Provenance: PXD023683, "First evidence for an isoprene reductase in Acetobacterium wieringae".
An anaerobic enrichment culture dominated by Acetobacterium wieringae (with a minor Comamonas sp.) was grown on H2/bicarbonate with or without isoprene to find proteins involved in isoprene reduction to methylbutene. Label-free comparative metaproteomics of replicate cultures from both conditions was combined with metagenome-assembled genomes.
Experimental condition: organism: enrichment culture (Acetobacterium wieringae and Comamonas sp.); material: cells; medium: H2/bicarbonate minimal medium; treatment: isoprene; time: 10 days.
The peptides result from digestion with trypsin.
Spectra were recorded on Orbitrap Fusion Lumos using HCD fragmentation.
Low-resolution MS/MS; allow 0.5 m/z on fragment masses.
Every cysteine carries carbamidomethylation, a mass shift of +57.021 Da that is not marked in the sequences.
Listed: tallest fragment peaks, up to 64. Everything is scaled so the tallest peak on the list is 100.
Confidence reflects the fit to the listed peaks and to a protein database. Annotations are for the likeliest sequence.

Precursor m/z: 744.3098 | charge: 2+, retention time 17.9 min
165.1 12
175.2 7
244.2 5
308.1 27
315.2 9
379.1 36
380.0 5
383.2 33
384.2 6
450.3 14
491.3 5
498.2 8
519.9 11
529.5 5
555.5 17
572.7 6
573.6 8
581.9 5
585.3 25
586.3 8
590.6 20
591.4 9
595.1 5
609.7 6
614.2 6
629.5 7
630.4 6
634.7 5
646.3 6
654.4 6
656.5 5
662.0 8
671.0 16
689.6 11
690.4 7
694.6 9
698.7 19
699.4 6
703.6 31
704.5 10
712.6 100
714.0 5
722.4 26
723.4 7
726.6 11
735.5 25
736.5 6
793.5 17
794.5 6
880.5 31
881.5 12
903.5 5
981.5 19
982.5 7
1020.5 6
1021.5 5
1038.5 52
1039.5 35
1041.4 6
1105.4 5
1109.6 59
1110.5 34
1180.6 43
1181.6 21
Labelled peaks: 175.2: y1 +R, 383.2: y3 +HA, 498.2: y4 +D, 585.3: y5 +S, 722.4: y6 +H, 793.5: y7 +A, 880.5: y8 +S, 981.5: y9 +T, 491.3: y9++, 1038.5: y10 +G, 519.9: y10++, 1109.6: y11 +A, 555.5: y11++, 1180.6: y12 +A, 671.0: y13++ +C, 308.1: b2 +M(+15.99)C, 379.1: b3 +A, 450.3: b4 +A, 903.5: b9, 1105.4: b11 +SD, 1020.5: y10-H2O, 662.0: y13-H2O++, 735.5: precursor-H2O++, 380.0: b3 isotope, 384.2: y3 isotope, 586.3: y5 isotope, 723.4: y6 isotope, 794.5: y7 isotope, 881.5: y8 isotope, 982.5: y9 isotope, 1039.5: y10 isotope, 1110.5: y11 isotope, 1181.6: y12 isotope
Peptide: M(+15.99)CAAGTSAHSDHAR
Confidence in the match: 0.99
Mods: oxidation on M1 | Formula: C56H90N22O22S2 | Monoisotopic mass: 1486.6041 Da | Error: +0.6 ppm | Share of listed intensity explained: 64% | Backbone bonds with an ion: 12 of 13 | Order taken from the database: H12-A13